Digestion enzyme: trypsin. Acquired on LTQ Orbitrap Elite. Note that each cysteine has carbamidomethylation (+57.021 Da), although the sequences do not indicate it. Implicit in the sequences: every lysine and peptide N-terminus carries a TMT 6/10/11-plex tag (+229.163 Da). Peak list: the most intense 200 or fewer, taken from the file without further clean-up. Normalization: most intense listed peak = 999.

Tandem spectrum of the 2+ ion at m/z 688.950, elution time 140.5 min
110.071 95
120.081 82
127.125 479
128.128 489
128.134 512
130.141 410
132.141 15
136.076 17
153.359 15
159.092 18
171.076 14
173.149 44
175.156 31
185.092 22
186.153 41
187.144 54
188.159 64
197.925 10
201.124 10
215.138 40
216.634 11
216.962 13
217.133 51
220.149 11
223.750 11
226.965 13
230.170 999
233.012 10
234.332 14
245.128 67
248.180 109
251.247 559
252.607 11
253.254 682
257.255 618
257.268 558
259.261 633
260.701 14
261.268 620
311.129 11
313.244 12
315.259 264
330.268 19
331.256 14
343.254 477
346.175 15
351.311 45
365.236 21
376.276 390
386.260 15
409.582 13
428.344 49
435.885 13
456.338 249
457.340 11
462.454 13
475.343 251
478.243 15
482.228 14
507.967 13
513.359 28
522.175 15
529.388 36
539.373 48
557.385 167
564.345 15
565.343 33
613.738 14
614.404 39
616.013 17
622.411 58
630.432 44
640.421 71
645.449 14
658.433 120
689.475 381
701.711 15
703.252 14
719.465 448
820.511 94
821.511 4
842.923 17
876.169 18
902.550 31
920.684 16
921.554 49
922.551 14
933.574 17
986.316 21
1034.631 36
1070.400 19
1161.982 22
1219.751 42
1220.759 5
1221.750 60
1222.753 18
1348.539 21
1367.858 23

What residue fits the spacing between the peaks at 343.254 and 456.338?
The two peaks differ by 113.084; this matches leucine or isoleucine (L/I), residue mass 113.084.

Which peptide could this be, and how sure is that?
* LLTTPFVK [99%]

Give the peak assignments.
230.17 = intact tag, 128.13 = reporter, 128.13 = reporter, 127.13 = reporter, 343.25 = b1, 719.47 = y4, 130.14 = reporter, 376.28 = y1, 315.26 = a1, 475.34 = y2, 456.34 = b2, 557.39 = b3, 658.43 = b4, 820.51 = y5, 120.08 = imm. F, 640.42 = b4-H2O, 622.41 = y3, 428.34 = a2, 921.55 = y6, 539.37 = b3-H2O, 529.39 = a3, 902.55 = b6, 346.18 = int(TPF), 922.55 = y6 M+1, 457.34 = b2 M+1, 821.51 = y5 M+1

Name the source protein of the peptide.
Uncharacterized protein (MGAL_10B042898, A0A8B6G341), residues 411 to 418 (shared; other genes: 1).